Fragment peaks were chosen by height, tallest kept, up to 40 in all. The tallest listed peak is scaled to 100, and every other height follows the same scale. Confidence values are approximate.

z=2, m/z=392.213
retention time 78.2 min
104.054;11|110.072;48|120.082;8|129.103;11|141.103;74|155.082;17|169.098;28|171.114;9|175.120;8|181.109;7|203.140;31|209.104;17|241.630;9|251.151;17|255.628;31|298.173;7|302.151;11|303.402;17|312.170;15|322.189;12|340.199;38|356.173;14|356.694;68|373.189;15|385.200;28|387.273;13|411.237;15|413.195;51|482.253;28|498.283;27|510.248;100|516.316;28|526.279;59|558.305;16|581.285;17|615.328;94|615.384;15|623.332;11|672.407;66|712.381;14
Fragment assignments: internal-PGFAH = 510.248 | y_6 = 615.328 | a_2 = 141.103 | y_7(2+) = 356.694 | internal-GFAH = 413.195 | imm. H = 110.072 | y_3 = 340.199 | y_2 = 203.140 | b_2 = 169.098 | internal-HL = 251.151 | internal-PG = 155.082 | internal-AH = 209.104 | b_6 = 581.285 | y_5 = 558.305 | b_4 = 373.189 | y_4 = 411.237 | internal-FAH = 356.173 | y_7 = 712.381 | y_3-H2O = 322.189 | internal-PGF = 302.151 | internal-PGFAHL = 623.332 | imm. F = 120.082 | internal-AH-CO = 181.109
Possible sequences:
1) APGFAHLA 0.99
Elemental formula: C37H54N10O9
Calculated mass: 782.4075 Da
Intensity explained: 66%
Protein match: Complex I-49kD (ND-49, Q9V4E0)
Residues: 431-438
Observed mass: 782.411 Da
Stretches of unproven order: L7-A8

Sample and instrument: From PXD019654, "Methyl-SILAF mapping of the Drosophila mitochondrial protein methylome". The sample comes from Drosophila melanogaster. The study maps mitochondrial protein methylation in Drosophila larvae using stable isotope labelling of amino acids in flies (methyl-SILAF) on holidic food. These runs appear to test whether folate species contribute methyl groups to proteins: larvae were fed heavy-labelled serine and total lysates were compared with a background run. Enzymatic digestion was performed using trypsin. Method used for fragmentation: HCD.